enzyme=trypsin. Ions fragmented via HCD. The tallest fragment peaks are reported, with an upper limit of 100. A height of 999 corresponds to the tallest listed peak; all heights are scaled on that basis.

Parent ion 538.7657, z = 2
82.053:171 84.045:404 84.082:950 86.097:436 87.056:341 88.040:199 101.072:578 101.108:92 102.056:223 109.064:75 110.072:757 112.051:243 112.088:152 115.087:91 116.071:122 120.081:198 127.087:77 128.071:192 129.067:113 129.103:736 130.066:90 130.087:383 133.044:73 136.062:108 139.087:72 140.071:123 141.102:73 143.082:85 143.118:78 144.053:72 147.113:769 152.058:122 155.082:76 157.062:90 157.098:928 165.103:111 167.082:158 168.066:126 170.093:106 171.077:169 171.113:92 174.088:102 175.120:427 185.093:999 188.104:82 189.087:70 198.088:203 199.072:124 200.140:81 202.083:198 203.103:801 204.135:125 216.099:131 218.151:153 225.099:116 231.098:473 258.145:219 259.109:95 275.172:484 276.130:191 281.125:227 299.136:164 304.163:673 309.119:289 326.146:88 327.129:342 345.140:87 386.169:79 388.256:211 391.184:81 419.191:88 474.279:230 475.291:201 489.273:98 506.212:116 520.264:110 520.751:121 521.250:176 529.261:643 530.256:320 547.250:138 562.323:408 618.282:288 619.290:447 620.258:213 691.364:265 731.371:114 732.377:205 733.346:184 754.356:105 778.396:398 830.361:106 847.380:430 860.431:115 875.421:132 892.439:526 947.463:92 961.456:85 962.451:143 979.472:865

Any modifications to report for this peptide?
Negative.

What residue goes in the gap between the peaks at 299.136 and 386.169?
gap=87.033; residue=serine (S); residue mass=87.032

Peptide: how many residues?
A total of 11 residues.

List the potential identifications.
PSNSESSLGAK (prob. 99%)

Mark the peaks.
y1 +K: 147.113
y2 +A: 218.151
y3 +G: 275.172
y4 +L: 388.256
y5 +S: 475.291
y6 +S: 562.323
y7 +E: 691.364
y8 +S: 778.396
y9 +N: 892.439
y10 +S: 979.472
b2 +PS: 185.093
b3 +N: 299.136
b4 +S: 386.169
y1-H2O: 129.103
y1-NH3: 130.087
y2-H2O: 200.140
y3-NH3: 258.145
y9-NH3: 875.421
y10-H2O: 961.456
y10-NH3: 962.451
b2-H2O: 167.082
b3-H2O: 281.125
a2: 157.098
parent-NH3++: 530.256
imm. E-H2O: 84.045
imm. K-NH3: 84.082
imm. L/I: 86.097
imm. N: 87.056
imm. K: 101.108
imm. E: 102.056

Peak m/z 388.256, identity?
The peak at m/z 388.256 belongs to y4, i.e. the last 4 residues (LGAK), charge 1+.

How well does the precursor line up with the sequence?
The m/z calculates to 538.7646, so the error is +2.1 ppm.

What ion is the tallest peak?
That's b2 at m/z 185.093, in other words the first 2 residues (PS), charge 1+.